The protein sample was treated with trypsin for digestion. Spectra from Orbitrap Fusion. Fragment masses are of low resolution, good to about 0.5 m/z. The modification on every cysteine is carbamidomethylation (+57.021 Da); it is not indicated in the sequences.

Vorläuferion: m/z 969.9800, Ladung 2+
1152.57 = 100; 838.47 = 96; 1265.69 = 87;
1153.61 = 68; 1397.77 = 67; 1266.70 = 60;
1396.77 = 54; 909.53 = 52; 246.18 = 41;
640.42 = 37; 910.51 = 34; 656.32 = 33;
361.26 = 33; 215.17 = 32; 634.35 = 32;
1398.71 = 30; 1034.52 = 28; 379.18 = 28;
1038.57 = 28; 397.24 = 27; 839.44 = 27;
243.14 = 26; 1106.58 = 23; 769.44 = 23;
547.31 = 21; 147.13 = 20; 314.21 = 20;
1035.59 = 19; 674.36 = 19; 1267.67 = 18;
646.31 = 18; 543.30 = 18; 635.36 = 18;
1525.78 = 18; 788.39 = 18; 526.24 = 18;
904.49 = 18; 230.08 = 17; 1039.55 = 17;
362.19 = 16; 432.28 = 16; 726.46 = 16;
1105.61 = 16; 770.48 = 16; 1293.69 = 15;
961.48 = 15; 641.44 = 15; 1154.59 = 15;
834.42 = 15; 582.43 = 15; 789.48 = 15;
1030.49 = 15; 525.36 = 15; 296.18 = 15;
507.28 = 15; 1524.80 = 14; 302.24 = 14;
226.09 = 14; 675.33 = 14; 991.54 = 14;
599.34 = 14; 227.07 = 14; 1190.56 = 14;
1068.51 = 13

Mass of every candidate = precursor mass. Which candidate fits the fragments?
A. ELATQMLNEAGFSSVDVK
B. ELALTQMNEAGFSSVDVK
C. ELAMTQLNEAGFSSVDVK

Answer: A

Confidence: firm, 99%
Assigned peaks:
ion	m/z
y1	147.13
y2	246.18
y3	361.26
y5	547.31
y6	634.35
y8	838.47
y9	909.53
y10	1038.57
y11	1152.57
y12	1265.69
y13	1396.77
y14	1524.80
b2	243.14
b3	314.21
b5	543.30
b6	674.36
b9	1030.49
b3-H2O	296.18
b4-H2O	397.24
b5-H2O	525.36
b5-NH3	526.24
b6-H2O	656.32
b7-H2O	769.44
a2	215.17
a6	646.31
y8 M+1	839.44
y9 M+1	910.51
y10 M+1	1039.55
y11 M+1	1153.61
y12 M+1	1266.70